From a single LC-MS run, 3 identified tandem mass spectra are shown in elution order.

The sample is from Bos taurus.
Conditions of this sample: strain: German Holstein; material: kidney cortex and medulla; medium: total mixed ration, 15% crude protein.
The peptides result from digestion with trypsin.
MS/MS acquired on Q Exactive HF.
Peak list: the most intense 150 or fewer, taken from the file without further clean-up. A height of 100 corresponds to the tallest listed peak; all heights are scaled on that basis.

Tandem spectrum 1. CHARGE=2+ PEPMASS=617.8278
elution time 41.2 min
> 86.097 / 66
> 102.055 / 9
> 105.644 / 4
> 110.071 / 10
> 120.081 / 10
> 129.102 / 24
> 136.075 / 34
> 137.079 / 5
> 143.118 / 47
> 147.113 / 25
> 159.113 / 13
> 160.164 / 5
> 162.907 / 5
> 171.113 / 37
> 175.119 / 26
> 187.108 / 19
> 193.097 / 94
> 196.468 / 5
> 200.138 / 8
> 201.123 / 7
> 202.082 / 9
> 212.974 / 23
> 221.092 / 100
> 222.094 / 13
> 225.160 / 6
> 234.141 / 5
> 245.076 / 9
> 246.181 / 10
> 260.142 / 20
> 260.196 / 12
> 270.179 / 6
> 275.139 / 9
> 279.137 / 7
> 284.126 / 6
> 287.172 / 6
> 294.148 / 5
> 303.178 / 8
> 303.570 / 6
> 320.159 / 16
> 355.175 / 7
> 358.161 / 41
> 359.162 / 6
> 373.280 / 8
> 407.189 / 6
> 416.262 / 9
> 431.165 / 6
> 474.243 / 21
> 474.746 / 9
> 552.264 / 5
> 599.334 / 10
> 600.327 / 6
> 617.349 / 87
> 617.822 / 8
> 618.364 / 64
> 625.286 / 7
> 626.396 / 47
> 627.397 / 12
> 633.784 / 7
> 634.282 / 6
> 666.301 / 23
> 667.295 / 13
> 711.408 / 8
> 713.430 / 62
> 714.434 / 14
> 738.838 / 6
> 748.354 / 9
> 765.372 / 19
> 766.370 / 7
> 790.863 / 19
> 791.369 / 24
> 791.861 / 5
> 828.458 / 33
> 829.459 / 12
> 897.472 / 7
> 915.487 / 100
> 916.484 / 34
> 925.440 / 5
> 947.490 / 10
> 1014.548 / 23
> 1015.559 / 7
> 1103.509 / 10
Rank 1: GYVSDSPILQR, confident
Ions assigned: y1 175.119, y2 303.178, y3 416.262, y5 626.396, y6 713.430, y7 828.458, y8 915.487, y9 1014.548, b2 221.092, b3 320.159, b4 407.189, y8-H2O 897.472, a2 193.097, precursor++ 617.822, VS-CO internal 159.113, VS internal 187.108, L/I immonium 86.097, Y immonium 136.075, Y immonium isotope 137.079, b2 isotope 222.094, y5 isotope 627.397, y6 isotope 714.434, y7 isotope 829.459, y8 isotope 916.484, y9 isotope 1015.559

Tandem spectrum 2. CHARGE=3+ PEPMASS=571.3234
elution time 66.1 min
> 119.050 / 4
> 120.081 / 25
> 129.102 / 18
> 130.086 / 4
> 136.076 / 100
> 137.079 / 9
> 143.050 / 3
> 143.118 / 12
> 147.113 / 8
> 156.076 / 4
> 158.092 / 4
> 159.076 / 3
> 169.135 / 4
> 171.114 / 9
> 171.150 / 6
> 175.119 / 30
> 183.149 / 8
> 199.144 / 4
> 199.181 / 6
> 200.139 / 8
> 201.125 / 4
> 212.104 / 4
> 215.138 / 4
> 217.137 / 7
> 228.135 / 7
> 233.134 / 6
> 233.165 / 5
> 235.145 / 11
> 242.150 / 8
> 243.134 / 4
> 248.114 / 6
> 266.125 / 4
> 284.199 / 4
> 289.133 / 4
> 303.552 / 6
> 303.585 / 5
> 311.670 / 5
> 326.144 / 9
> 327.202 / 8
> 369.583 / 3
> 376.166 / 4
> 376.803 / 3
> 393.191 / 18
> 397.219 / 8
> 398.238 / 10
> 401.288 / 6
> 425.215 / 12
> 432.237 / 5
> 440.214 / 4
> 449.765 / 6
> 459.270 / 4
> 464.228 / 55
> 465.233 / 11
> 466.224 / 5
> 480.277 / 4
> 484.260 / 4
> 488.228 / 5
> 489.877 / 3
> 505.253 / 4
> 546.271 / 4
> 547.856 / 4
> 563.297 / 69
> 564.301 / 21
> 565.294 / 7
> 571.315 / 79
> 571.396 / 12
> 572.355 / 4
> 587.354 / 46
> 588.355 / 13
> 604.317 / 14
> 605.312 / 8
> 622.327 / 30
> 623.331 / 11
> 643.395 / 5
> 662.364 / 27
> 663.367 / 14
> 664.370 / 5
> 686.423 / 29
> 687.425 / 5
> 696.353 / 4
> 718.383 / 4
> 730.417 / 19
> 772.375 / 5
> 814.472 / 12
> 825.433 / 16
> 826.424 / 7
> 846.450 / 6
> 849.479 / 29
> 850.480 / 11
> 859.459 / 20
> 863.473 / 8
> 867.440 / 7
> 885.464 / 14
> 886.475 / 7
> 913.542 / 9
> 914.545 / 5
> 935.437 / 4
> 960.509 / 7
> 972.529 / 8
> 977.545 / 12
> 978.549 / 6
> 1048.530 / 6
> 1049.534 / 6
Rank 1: QHGVTVIQYVGEILR, confident
Ions assigned: y1 175.119, y3 401.288, y5 587.354, y6 686.423, y7 849.479, y8 977.545, b2 266.125, b6 622.327, b6++ 311.670, b8 863.473, b8++ 432.237, b10++ 563.297, y1-NH3 158.092, y8-NH3 960.509, y8-H2O++ 480.277, b2-H2O 248.114, b5-H2O 505.253, b6-H2O 604.317, b6-NH3 605.312, b7-NH3 718.383, b8-NH3 846.450, VT internal 201.125, EI-CO internal 215.138, IQ internal 242.150, EI internal 243.134, Y immonium 136.076, Y immonium isotope 137.079, y5 isotope 588.355, b6 isotope 623.331, y6 isotope 687.425, y7 isotope 850.480, y8 isotope 978.549
Probably co-isolated: IGVQLTDSAYVVASMR (3+, m/z 570.64): b2 171.114, y3 393.191, b4 398.238, y4 464.228, y6 662.364, y7 825.433, b9 885.464, b10 1048.530

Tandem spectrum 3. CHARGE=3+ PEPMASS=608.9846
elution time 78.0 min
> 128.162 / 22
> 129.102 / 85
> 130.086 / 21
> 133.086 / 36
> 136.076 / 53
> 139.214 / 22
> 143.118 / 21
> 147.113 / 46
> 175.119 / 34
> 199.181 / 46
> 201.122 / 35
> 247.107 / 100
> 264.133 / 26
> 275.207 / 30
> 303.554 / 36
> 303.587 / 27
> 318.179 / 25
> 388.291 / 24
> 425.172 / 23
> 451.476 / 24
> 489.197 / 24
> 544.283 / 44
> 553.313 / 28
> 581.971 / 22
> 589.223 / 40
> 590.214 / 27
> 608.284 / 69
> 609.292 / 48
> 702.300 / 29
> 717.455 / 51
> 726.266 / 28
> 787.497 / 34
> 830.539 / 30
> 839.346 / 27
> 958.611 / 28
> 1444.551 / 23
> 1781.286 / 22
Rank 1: QYEDALM[Oxidation]QLESILKK, confident
Ions assigned: y1 147.113, y2 275.207, y3 388.291, y6 717.455, y7 830.539, y8 958.611, y9++ 553.313, y1-H2O 129.102, y1-NH3 130.086, b5-H2O 589.223, b5-NH3 590.214, b6-H2O 702.300, a2 264.133, Y immonium 136.076